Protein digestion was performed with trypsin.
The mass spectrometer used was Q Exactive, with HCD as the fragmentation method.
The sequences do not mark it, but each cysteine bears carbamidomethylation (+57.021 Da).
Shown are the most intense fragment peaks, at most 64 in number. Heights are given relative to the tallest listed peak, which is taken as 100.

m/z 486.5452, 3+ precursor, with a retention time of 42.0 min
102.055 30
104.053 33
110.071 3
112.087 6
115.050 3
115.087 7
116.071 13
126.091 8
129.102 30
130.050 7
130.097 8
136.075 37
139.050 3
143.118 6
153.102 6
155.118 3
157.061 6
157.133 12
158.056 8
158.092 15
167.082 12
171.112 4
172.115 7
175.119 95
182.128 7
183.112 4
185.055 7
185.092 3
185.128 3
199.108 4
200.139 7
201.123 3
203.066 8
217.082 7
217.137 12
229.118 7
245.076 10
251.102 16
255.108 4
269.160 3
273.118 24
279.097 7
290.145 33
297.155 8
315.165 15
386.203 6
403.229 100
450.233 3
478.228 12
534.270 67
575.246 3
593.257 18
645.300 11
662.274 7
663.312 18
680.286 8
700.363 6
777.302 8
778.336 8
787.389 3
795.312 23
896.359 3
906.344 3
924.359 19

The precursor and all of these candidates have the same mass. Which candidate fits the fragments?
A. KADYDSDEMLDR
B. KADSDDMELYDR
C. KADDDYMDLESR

Option A, KADYDSDEMLDR.

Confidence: confident, 99%
Fragment assignments: Imm-E (102.055), Imm-M (104.053), Imm-R-NH3 (112.087), Imm-Y (136.075), y1-NH3 (158.092), y1 (175.119), b2-H2O (182.128), b2-NH3 (183.112), internal DS-H2O (185.055), b2 (200.139), internal LD-CO (201.123), internal DS (203.066), internal DE-CO (217.082), internal LD (229.118), internal DE (245.076), internal DY-CO (251.102), y2-NH3 (273.118), internal DY (279.097), y2 (290.145), b3-H2O (297.155), b3 (315.165), y3-NH3 (386.203), y3 (403.229), a4 (450.233), b4 (478.228), y4 (534.270), b5-H2O (575.246), b5 (593.257), y5-H2O (645.300), b6-H2O (662.274), y5 (663.312), b6 (680.286), b7-H2O (777.302), y6 (778.336), b7 (795.312), a8 (896.359), b8-H2O (906.344), b8 (924.359)